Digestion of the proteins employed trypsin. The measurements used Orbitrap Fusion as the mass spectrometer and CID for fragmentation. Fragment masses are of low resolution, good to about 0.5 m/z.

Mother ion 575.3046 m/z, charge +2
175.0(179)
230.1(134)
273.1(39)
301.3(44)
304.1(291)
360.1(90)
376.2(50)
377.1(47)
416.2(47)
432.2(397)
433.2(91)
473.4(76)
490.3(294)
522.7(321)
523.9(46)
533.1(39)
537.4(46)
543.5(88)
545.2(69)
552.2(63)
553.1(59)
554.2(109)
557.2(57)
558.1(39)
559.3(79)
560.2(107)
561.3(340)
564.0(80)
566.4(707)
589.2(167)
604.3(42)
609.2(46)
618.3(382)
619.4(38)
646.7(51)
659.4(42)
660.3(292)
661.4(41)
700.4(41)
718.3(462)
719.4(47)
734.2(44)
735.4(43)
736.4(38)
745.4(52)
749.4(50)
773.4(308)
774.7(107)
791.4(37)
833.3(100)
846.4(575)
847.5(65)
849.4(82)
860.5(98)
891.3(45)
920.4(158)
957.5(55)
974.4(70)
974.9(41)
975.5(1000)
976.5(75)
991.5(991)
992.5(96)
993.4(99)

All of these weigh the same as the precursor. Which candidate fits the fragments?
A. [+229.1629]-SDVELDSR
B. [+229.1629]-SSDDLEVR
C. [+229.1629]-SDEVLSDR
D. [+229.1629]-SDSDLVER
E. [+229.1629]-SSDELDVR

Option C. Matched fragment ions of the b and y series: 11 for A, 3 for B, 13 for C, 8 for D and 3 for E.

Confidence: 99%
Fragment assignments: 175.0 -> y1 | 490.3 -> y4 | 589.2 -> y5 | 718.3 -> y6 | 833.3 -> y7 | 432.2 -> b2 | 561.3 -> b3 | 660.3 -> b4 | 773.4 -> b5 | 860.5 -> b6 | 975.5 -> b7 | 273.1 -> y2-NH3 | 360.1 -> y3-NH3 | 700.4 -> y6-H2O | 957.5 -> b7-H2O | 745.4 -> a5 | 566.4 -> precursor-H2O++ | 433.2 -> b2 iso1 | 661.4 -> b4 iso1 | 719.4 -> y6 iso1 | 976.5 -> b7 iso1